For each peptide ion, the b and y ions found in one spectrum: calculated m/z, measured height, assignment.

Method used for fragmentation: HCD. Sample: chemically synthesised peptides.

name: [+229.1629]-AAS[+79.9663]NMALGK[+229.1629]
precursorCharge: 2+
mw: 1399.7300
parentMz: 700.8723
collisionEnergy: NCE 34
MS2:
(862.502, 0.25) y6 / (855.363, 0.07) b6
(748.459, 0.23) y5 / (617.418, 0.55) y4
(546.381, 0.56) y3 / (433.297, 1.00) y2
(376.276, 0.72) y1 / (372.244, 0.66) b2
(301.207, 0.91) b1

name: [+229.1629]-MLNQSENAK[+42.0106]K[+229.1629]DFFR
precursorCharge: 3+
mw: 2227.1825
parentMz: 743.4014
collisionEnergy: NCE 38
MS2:
(1117.551, 0.08) b8 / (1111.646, 0.07) y6
(1046.514, 0.07) b7 / (1027.543, 0.24) b13²⁺
(941.541, 0.08) y5 / (934.497, 0.14) y13²⁺
(932.471, 0.16) b6 / (880.474, 0.26) b11²⁺
(877.955, 0.09) y12²⁺ / (820.933, 0.07) y11²⁺
(803.428, 0.11) b5 / (716.396, 0.29) b4
(648.867, 0.19) y8²⁺ / (591.845, 0.06) y7²⁺
(588.338, 0.37) b3 / (584.283, 0.11) y4
(474.295, 0.37) b2 / (469.256, 1.00) y3
(361.211, 0.62) b1 / (322.187, 0.09) y2
(175.119, 0.71) y1

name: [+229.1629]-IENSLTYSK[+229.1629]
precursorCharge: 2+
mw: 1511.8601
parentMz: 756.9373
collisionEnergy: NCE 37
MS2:
(1170.620, 0.48) y8 / (1137.599, 0.15) b8
(1050.567, 0.22) b7 / (1041.578, 0.36) y7
(927.535, 0.33) y6 / (887.504, 0.61) b6
(840.503, 0.32) y5 / (786.456, 0.66) b5
(727.419, 0.90) y4 / (673.372, 0.87) b4
(626.371, 0.78) y3 / (586.340, 0.60) b3
(472.297, 0.95) b2 / (463.308, 0.95) y2
(376.276, 0.71) y1 / (343.254, 1.00) b1

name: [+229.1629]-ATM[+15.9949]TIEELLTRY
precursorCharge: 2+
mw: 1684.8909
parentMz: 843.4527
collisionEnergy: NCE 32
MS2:
(1385.698, 0.24) y11 / (1348.723, 0.12) b10
(1247.675, 0.21) b9 / (1137.615, 0.50) y9
(1134.591, 0.46) b8 / (1036.567, 0.74) y8
(1021.507, 0.83) b7 / (923.483, 0.40) y7
(892.465, 0.44) b6 / (794.441, 0.86) y6
(763.422, 0.35) b5 / (752.916, 0.71) b11²⁺
(665.398, 0.85) y5 / (650.338, 0.17) b4
(552.314, 0.22) y4 / (549.290, 0.19) b3
(439.230, 0.17) y3 / (402.255, 0.53) b2
(338.182, 0.11) y2 / (301.207, 1.00) b1

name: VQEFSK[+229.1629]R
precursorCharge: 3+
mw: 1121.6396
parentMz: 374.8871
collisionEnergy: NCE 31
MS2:
(512.293, 1.00) y6²⁺ / (448.264, 0.79) y5²⁺
(383.742, 0.34) y4²⁺ / (310.208, 0.06) y3²⁺
(266.692, 0.03) y2²⁺ / (228.134, 0.06) b2
(175.119, 0.24) y1

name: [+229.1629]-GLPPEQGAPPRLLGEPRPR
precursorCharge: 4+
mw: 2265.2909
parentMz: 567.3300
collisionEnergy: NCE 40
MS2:
(979.541, 0.03) b8 / (937.558, 0.01) y8
(934.018, 0.02) y17²⁺ / (908.504, 0.02) b7
(885.492, 0.07) y16²⁺ / (871.494, 0.06) b15²⁺
(851.482, 0.01) b6 / (836.966, 0.04) y15²⁺
(806.972, 0.02) b14²⁺ / (772.444, 0.09) y14²⁺
(723.424, 0.13) b5 / (711.390, 0.01) y6
(708.415, 0.11) y13²⁺ / (679.904, 0.02) y12²⁺
(665.377, 0.01) b11²⁺ / (644.386, 0.08) y11²⁺
(623.015, 0.05) y17³⁺ / (595.859, 0.02) y10²⁺
(590.664, 0.02) y16³⁺ / (558.313, 0.02) y15³⁺
(547.333, 0.01) y9²⁺ / (525.326, 0.10) y4
(515.299, 0.02) y14³⁺ / (497.328, 0.05) b3
(429.926, 0.02) y11³⁺ / (400.276, 1.00) b2
(287.192, 0.16) b1 / (272.172, 0.10) y2
(263.166, 0.62) y4²⁺ / (175.119, 0.09) y1

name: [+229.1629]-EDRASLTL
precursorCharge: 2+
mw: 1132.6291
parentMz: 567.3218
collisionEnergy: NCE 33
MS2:
(901.494, 0.11) b6 / (788.410, 0.03) b5
(775.431, 0.17) y7 / (660.404, 0.46) y6
(630.341, 0.03) b3 / (501.775, 1.00) b7²⁺
(474.240, 0.49) b2 / (451.251, 0.34) b6²⁺
(394.709, 0.26) b5²⁺ / (359.213, 0.21) b1
(351.193, 0.13) b4²⁺ / (233.150, 0.67) y2
(132.102, 0.14) y1